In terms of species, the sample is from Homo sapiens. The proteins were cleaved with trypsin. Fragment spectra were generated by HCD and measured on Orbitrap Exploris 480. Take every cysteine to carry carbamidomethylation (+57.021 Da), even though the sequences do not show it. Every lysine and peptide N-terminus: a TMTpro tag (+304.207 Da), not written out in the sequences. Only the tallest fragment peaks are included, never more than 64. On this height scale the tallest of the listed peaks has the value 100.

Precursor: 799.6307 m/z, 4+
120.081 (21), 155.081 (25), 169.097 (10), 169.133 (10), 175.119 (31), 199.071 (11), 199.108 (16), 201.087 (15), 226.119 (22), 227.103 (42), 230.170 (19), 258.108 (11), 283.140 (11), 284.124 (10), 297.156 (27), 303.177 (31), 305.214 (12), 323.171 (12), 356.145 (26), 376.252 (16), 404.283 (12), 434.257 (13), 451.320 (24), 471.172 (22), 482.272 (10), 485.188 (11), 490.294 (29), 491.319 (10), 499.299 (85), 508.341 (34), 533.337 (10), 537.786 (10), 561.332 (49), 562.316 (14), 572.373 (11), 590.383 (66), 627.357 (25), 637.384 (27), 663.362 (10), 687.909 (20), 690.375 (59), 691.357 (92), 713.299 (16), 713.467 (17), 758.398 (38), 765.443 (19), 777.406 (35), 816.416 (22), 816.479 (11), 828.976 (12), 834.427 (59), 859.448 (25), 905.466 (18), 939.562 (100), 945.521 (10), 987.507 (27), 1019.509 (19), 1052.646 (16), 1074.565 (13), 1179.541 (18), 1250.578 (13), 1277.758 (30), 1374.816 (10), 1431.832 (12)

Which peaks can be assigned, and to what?
- y1 +R, 175.12
- y3 +GA, 303.18
- y5 +PV, 499.30
- y6 +Q, 627.36
- y7 +M, 758.40
- y8 +F, 905.47
- y9 +N, 1019.51
- y10 +C, 1179.54
- y11 +A, 1250.58
- b1 +A, 376.25
- b3 +GG, 490.29
- b4 +A, 561.33
- b5 +E, 690.38
- b6 +S, 777.41
- b7 +G, 834.43
- y5-NH3, 482.27
- b7-H2O, 816.42
- a4, 533.34
- int GAE, 258.11
- int GPE, 284.12
- int PEE, 356.15
- int PEED, 471.17
- imm. F, 120.08
- tag ion, 305.21

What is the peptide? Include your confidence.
{"AGGAESGPEEDALSLGAEACNFMQPVGAR": "confident"}
Probably mixed in: EQEPAQLNGAAEPGAGPPQLPEALLLQR (4+, m/z 800.43): b2 562.32, b3 691.36, y6 713.47, b5 859.45, y8 939.56, b6 987.51, y9 1052.65, y11 1277.76, y12 1374.82, y13 1431.83